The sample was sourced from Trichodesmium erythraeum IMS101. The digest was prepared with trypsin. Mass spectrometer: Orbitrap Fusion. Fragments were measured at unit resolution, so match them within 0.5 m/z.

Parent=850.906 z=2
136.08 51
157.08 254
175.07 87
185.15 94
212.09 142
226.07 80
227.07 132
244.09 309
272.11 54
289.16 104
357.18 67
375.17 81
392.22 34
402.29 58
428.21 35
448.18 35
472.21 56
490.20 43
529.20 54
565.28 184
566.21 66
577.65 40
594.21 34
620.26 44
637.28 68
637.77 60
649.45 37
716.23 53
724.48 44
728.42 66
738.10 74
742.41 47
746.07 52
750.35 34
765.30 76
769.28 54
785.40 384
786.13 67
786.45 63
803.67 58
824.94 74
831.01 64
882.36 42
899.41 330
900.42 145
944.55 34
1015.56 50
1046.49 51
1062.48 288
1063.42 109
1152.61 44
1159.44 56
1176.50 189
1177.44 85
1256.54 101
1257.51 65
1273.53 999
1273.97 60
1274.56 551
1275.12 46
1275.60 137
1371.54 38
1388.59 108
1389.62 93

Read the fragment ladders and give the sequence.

For precursor m/z 850.906 and charge 2+: neutral mass 1699.797 Da.

y fragments, read from the C-terminus, starting with one water and one proton (19.018):
y1 175.07: +156.05 = R
y2 289.16: +114.09 = N
y3 402.29: +113.13 = L/I
y4 565.28: +162.99 = Y
y5 728.42: +163.14 = Y
y6 785.40: +56.98 = G
y7 899.41: +114.01 = N
y8 1062.48: +163.07 = Y
y9 1176.50: +114.02 = N
y10 1273.53: +97.03 = P
y11 1388.59: +115.06 = D
Going from the last y ion to the whole peptide (MH+): 312.21 = tentatively R + R

b series read N-terminus first; origin at a proton (1.007):
b2 185.15: +184.14 = a gap (could be A + L/I, or P + S, in either order)
b4 428.21: +243.06 = a gap (could be D + K/Q, or E + N, or G + W, or R + S, in either order)

Given the precursor mass, the b ion at 185.15 and the y ion at 1388.59 break bonds that are 128.07 apart: K/Q

From these steps alone: [184.14](K/Q)DPNYNGYYLNR. L is written for L/I.

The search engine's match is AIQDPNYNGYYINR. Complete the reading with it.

- AI: calculated 184.121, observed 184.14
The peptide's calculated mass is 1699.795 Da.

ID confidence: confident
Peak identities:
136.08,imm. Y
157.08,a2 or y1-18
175.07,y1
185.15,b2
272.11,y2-17
289.16,y2
402.29,y3
428.21,b4
565.28,y4
566.21,y4 isotope
637.28,y10^2
728.42,y5
785.40,y6
882.36,y7-17
899.41,y7
900.42,y7 isotope
1062.48,y8
1063.42,y8 isotope
1159.44,y9-17
1176.50,y9
1177.44,y9 isotope
1256.54,y10-17
1257.51,y10-17 isotope
1273.53,y10
1371.54,y11-17
1388.59,y11
1389.62,y11 isotope